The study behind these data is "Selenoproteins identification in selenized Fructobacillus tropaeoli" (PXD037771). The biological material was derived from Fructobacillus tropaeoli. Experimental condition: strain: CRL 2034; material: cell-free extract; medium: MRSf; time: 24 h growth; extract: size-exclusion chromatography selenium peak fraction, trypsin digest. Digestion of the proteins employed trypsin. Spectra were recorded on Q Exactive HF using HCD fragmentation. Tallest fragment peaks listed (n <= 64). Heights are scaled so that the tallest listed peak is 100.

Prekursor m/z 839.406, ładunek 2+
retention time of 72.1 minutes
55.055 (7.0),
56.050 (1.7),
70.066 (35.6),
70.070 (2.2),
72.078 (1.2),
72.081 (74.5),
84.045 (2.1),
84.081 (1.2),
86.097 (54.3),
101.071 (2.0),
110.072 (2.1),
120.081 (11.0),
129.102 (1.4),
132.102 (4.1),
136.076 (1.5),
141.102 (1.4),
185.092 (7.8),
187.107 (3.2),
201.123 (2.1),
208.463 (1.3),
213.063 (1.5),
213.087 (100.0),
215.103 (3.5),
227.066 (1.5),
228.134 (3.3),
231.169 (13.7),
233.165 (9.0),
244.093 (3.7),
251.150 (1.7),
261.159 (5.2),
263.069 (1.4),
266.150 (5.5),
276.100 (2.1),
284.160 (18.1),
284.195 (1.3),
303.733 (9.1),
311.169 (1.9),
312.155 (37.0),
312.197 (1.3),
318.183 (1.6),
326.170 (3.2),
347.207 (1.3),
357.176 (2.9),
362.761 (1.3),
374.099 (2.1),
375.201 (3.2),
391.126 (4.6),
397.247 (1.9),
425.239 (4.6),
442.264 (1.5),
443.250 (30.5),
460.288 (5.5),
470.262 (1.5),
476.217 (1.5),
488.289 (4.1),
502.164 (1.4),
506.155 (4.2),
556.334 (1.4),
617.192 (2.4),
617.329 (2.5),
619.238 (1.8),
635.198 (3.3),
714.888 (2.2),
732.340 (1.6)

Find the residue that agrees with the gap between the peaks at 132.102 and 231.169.
The gap is 99.067, which matches valine (V), residue mass 99.068.

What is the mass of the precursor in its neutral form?
1676.797 Da, from (m/z − 1.00728) × 2.

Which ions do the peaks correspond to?
132.10 (y_1+ +L); 231.17 (y_2+ +V); 443.25 (y_4+ +PD); 556.33 (y_5+ +L); 261.16 (b_2+ +FL); 318.18 (b_3+ +G); 375.20 (b_4+ +G); 488.29 (b_5+ +I); 617.33 (b_6+ +E); 425.24 (y_4-H2O+); 233.17 (a_2+); 347.21 (a_4+); 185.09 (internal-PD-CO); 187.11 (internal-DV-CO); 213.09 (internal-PD); 215.10 (internal-DV); 228.13 (internal-LGG); 244.09 (internal-QD); 263.07 (internal-DM[+15.9949]); 276.10 (internal-M[+15.9949]Q); 312.16 (internal-PDV); 326.17 (internal-DLP); 357.18 (internal-QDL); 391.13 (internal-DM[+15.9949]Q); 506.16 (internal-DM[+15.9949]QD); 70.07 (Imm-P); 72.08 (Imm-V); 84.05 (Imm-E-H2O); 86.10 (Imm-L/I); 101.07 (Imm-Q); 120.08 (Imm-F)

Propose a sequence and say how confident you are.
FLGGIEDM[+15.9949]QDLPDVL
ID confidence: 99%